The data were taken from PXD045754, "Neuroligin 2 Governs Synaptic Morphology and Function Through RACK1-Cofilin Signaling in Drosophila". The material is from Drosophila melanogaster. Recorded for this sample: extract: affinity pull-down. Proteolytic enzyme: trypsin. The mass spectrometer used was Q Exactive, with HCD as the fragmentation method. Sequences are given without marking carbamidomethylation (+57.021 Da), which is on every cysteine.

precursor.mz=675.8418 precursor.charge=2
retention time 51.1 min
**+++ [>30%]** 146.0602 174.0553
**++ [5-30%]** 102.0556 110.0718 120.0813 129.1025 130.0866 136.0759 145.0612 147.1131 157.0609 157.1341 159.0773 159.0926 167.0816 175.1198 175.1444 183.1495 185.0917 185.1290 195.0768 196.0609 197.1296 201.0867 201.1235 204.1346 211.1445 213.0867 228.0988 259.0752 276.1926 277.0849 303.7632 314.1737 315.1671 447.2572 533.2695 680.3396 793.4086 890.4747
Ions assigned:
147.1131	y_1
204.1346	y_2
533.2695	y_5
680.3396	y_6
890.4747	y_8
185.1290	b_2
314.1737	b_3
129.1025	y_1-H2O
130.0866	y_1-NH3
315.1671	y_3-NH3
157.1341	a_2
102.0556	imm(E)
120.0813	imm(F)
Peptide candidates:
- LAEM(+15.99)PLFSNQGK: near certain, 99%
Chemical formula: C59H95N15O19S
Precursor error: +3.0 ppm
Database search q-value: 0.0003
Neutral mass: 1349.669 Da